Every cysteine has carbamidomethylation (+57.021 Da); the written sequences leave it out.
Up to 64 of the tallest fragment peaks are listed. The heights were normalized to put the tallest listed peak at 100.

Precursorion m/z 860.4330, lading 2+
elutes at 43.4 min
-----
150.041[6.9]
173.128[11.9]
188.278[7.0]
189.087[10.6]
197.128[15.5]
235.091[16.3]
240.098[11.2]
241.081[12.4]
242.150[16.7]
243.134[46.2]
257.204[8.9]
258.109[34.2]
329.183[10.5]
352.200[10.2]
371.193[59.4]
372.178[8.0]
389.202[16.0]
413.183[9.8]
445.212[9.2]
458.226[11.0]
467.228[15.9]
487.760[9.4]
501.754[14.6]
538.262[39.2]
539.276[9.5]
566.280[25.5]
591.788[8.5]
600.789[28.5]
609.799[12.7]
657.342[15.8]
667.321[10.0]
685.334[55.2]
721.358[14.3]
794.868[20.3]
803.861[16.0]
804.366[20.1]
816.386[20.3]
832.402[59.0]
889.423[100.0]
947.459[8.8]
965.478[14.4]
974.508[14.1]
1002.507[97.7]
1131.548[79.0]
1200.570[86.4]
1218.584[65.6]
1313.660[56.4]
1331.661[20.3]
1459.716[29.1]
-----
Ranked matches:
* TLHDAFFGIESIQEI | confident
Molecular formula: C79H118N18O25
Calculated mass: 1718.8516 Da
Backbone bonds with an ion: 11 of 14
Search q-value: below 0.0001
Protein: High-affinity branched-chain amino acid transport ATP-binding protein LivF (livF4, A0A0D8FT04)
Residues: 227-241
Species: Ferrimicrobium acidiphilum
Peak labels:
197.13: b2-H2O
240.10: internal QE-H2O
242.15: internal IQ
243.13: y2-H2O
258.11: internal QE
329.18: internal SIQ
352.20: b3
371.19: y3-H2O
372.18: y3-NH3
389.20: y3
445.21: b8++
458.23: internal ESIQ
467.23: b4
501.75: b9++
538.26: b5
566.28: b10++
600.79: b11-H2O++
609.80: b11++
657.34: b12-H2O++
667.32: b6-H2O
685.33: b6
721.36: b13-H2O++
832.40: b7
889.42: b8
974.51: a9
1002.51: b9
1131.55: b10
1200.57: b11-H2O
1218.58: b11
1313.66: b12-H2O
1331.66: b12
1459.72: b13

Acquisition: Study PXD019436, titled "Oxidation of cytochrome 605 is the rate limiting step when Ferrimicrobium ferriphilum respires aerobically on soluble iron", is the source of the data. Derived from Ferrimicrobium acidiphilum DSM 19497. Cleaved with trypsin. Instrument: Orbitrap Fusion; fragmentation: HCD.